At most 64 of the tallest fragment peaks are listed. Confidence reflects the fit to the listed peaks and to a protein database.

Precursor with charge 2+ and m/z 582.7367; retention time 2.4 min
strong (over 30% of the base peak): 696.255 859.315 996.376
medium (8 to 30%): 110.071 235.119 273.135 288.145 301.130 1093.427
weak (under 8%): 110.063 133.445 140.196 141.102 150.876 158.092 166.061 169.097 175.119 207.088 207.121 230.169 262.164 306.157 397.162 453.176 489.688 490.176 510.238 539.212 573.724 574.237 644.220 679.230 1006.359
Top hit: APHYNSC(cam)C(cam)R
Probability correct: 99%
Alternative assignments: none found
Molecular formula: C46H69N17O15S2
Monoisotopic mass: 1163.4600 Da
Intensity explained: 88%
Bonds covered: 5 of 8
Observed mass: 1163.459 Da
Peak assignments: 110.071 -> imm(H), 141.102 -> a2, 158.092 -> y1-17, 169.097 -> b2, 175.119 -> y1, 235.119 -> int PH, 273.135 -> int HY-28, 288.145 -> b3-18, 301.130 -> int HY, 306.157 -> b3, 489.688 -> y7-18(2+), 490.176 -> y7-17(2+), 679.230 -> y5-17, 696.255 -> y5, 859.315 -> y6, 996.376 -> y7, 1093.427 -> y8

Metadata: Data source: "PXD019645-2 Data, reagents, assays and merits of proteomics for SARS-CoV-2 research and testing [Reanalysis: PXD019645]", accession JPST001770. For digestion, trypsin was used. Data were collected on Orbitrap Fusion Lumos.